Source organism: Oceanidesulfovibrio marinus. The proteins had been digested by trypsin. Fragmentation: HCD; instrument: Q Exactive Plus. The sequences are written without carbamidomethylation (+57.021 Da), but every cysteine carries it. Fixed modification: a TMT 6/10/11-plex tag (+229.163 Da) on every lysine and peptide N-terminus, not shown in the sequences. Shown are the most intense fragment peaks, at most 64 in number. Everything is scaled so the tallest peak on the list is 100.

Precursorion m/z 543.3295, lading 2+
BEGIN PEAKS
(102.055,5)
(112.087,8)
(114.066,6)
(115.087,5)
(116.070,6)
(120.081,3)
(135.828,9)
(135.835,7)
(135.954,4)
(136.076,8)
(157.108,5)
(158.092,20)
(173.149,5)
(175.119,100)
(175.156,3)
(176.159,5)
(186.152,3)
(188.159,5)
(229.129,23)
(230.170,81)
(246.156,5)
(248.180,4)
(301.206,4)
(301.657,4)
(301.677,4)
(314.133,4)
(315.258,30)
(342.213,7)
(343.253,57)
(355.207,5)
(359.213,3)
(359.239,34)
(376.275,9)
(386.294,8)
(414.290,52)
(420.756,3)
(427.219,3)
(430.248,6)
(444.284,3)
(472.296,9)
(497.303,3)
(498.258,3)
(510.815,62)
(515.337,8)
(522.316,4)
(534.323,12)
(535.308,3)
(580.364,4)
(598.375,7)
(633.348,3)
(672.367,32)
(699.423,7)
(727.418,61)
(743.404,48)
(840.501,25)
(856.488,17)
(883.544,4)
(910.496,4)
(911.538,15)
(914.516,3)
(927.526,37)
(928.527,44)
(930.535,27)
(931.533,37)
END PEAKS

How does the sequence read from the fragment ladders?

Precursor record: m/z 543.3295 | charge 2+ | neutral mass 1084.644 Da.

The y-ion series, read from the C-terminus, with a start of 19.018 (water plus a proton):
y1 175.119: +156.101 = R
y2 246.156: +71.037 = A
y3 359.239: +113.083 = L/I
y(n) 672.367: +313.128 = residues left unassigned
y(n) 743.404: +71.037 = A
The whole peptide (MH+) lies 342.25 above the last y ion, matching L/I with the terminal +229.16

b ions read from the N-terminal end; the starting point is a proton (1.007):
b1 343.253: +342.246 = L/I with the terminal +229.16
b2 414.290: +71.037 = A
b4 598.375: +184.085 = maybe P + S; order not shown
b5 727.418: +129.043 = E
b6 840.501: +113.083 = L/I
b7 911.538: +71.037 = A
Difference between MH+ less water and the last b ion: 156.10 = R

These singly charged ions give only part of the sequence: LA<184.085>ELAR. Each L may be isoleucine.

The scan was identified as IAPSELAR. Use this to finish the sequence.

184.085 = PS (calculated 184.085)
Calculated mass 1084.644 Da; observed 1084.644 Da.

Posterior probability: 99%
What each peak is: 175.119 is y1 | 246.156 is y2 | 359.239 is y3 | 672.367 is y6 | 743.404 is y7 | 343.253 is b1 | 414.290 is b2 | 598.375 is b4 | 727.418 is b5 | 840.501 is b6 | 911.538 is b7 | 157.108 is y1-H2O | 158.092 is y1-NH3 | 229.129 is y2-NH3 | 342.213 is y3-NH3 | 580.364 is b4-H2O | 315.258 is a1 | 386.294 is a2 | 699.423 is a5 | 883.544 is a7 | 534.323 is prec-H2O++ | 314.133 is PSE internal | 427.219 is PSEL internal | 498.258 is PSELA internal | 102.055 is Imm-E | 112.087 is Imm-R-NH3 | 230.170 is cleaved tag